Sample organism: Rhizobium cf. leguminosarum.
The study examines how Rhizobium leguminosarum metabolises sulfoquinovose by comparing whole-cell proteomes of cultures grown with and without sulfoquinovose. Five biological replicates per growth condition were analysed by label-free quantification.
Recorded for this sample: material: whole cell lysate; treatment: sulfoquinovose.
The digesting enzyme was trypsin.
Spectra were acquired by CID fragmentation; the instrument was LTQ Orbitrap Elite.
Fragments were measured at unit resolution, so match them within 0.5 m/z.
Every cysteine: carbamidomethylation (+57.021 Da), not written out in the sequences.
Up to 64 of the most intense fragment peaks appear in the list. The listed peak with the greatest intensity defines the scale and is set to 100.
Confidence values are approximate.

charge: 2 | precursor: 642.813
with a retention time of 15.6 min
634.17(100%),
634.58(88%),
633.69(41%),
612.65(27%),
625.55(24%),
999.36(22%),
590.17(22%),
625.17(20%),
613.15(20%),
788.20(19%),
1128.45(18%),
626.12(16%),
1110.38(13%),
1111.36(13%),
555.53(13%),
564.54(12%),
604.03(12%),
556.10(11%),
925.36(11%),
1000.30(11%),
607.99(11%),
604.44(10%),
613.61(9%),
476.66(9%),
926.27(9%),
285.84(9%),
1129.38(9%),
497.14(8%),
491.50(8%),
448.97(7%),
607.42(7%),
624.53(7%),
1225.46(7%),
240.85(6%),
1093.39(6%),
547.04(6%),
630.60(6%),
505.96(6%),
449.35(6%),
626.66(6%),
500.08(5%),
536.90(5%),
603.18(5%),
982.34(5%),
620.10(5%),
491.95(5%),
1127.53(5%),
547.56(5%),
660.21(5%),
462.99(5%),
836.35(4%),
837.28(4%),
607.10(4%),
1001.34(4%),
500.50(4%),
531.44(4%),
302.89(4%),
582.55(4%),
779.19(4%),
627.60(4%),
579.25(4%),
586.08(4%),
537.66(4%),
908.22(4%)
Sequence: REYGPGQHGQR [high]
Elemental formula: C53H81N21O17
Monoisotopic mass: 1283.6119 Da
Bond coverage: 8 of 10
Source protein: Small ribosomal subunit protein uS4 (rpsD, B5ZRF1)
Protein positions: 30-40
Measured neutral mass: 1283.611 Da
Order not shown by the fragments: G4-P5, G9-Q10
Matched peaks: 497.14 -> y4, 625.17 -> y5, 836.35 -> y8, 999.36 -> y9, 1128.45 -> y10, 448.97 -> b3, 603.18 -> b5, 660.21 -> b6, 788.20 -> b7, 925.36 -> b8, 1110.38 -> b10, 586.08 -> b5-NH3, 908.22 -> b8-NH3, 1093.39 -> b10-NH3, 634.17 -> p-H2O++, 634.58 -> p-NH3++, 1000.30 -> y9 isotope, 1129.38 -> y10 isotope